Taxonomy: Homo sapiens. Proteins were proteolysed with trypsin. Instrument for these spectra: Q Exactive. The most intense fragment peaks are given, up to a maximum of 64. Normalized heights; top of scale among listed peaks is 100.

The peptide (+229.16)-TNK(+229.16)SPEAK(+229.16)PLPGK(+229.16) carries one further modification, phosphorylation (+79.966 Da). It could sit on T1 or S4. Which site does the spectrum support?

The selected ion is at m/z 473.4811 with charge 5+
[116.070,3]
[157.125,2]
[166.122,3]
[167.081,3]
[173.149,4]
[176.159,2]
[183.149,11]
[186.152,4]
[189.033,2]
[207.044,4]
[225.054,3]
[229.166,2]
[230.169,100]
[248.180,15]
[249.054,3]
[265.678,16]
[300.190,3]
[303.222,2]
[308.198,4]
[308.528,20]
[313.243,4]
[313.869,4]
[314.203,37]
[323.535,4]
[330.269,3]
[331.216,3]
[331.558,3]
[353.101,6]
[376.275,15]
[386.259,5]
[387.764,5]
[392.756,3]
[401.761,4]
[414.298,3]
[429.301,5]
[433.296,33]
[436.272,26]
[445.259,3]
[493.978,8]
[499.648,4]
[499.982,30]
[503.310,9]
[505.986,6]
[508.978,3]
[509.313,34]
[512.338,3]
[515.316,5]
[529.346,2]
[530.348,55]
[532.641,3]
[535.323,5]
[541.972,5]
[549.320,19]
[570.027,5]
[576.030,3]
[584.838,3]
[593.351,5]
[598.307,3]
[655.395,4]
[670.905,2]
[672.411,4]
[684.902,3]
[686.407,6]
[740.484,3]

A fit to b(1) at 331.216, b(3)^2 at 401.761 and b(2) at 445.259 is obtained with S4 and not with T1. With the modification at S4, the peptide reads (+229.16)-TNK(+229.16)S(+79.97)PEAK(+229.16)PLPGK(+229.16).

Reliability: 99%
Labelled peaks: 230.169: whole tag | 265.678: y(3)^2 | 303.222: a(1) | 308.198: int. PLP | 331.216: b(1) | 376.275: y(1) | 392.756: b(3)-18^2 | 401.761: b(3)^2 | 433.296: y(2) | 436.272: b(4)-98^2 | 445.259: b(2) | 512.338: y(3)-18 | 530.348: y(3) | 541.972: b(8)^3 | 549.320: b(6)-98^2 | 584.838: b(7)-98^2 | 598.307: b(6)^2 | 655.395: int. PEAK(+229.16) | 740.484: y(5)